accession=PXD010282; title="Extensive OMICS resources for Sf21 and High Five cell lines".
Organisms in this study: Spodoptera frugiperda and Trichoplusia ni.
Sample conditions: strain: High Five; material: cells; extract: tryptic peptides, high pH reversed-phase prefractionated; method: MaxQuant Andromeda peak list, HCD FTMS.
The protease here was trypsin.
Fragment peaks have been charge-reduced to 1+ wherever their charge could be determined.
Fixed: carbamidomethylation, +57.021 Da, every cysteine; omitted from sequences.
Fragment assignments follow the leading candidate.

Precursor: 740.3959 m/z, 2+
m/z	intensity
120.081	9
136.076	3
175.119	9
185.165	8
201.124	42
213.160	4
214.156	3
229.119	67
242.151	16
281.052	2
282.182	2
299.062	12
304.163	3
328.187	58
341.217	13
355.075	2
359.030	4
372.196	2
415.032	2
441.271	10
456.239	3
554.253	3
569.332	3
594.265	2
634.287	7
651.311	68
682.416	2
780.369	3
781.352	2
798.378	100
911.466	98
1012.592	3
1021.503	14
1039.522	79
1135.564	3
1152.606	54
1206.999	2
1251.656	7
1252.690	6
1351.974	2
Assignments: y1 +R 175.119 | y2 +E 304.163 | y4 +SY 554.253 | y5 +P 651.311 | y6 +F 798.378 | y7 +I 911.466 | y7^2+ 456.239 | y8 +Q 1039.522 | y9 +L 1152.606 | b2 +DI 229.119 | b3 +V 328.187 | b4 +L 441.271 | b5 +Q 569.332 | b6 +I 682.416 | y5-NH3 634.287 | y6-H2O 780.369 | y6-NH3 781.352 | y8-H2O 1021.503 | a2 201.124 | int IV-CO 185.165 | int IV 213.160 | int LQ-CO 214.156 | int LQ 242.151 | int VLQ 341.217 | imm F 120.081 | imm Y 136.076
Leading candidate: DIVLQIFPSYER
Confidence: 99%
Runners-up: -
Mods: none
Chemical formula: C69H106N16O20
Calculated monoisotopic mass: 1478.7769 Da
Mass error: +0.2 ppm
Matched intensity: 93%
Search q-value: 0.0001
Neutral mass: 1478.777 Da
Residues the ladder does not order: D1-I2, S9-Y10